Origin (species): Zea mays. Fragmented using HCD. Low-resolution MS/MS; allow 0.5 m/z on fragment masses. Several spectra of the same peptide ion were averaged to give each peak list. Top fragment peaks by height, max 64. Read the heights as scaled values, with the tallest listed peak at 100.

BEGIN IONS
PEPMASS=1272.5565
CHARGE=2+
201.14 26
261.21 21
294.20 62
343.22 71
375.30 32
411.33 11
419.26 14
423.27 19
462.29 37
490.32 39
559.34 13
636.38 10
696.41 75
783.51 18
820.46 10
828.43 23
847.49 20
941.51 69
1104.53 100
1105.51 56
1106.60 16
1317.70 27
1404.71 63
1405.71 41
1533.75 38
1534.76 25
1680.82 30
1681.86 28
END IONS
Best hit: VENFLNM[+15.9949]FESNVYNMSDAEFK (0.99)
Formula: C112H162N26O38S2 | Theoretical neutral mass: 2543.0985 Da | Stretches of unproven order: V1-N3, L5-M7, N11-V12, N14-M15, S16-A18, F20-K21
Marked peaks:
m/z 201.14: a2+
m/z 294.20: y2+
m/z 343.22: b3+
m/z 423.27: y3+
m/z 462.29: a4+
m/z 490.32: b4+
m/z 696.41: y6+
m/z 847.49: b7-NH3+
m/z 941.51: y8+
m/z 1104.53: y9+
m/z 1105.51: y9+ iso1
m/z 1317.70: y11+
m/z 1404.71: y12+
m/z 1405.71: y12+ iso1
m/z 1533.75: y13+
m/z 1534.76: y13+ iso1
m/z 1680.82: y14+
m/z 1681.86: y14+ iso1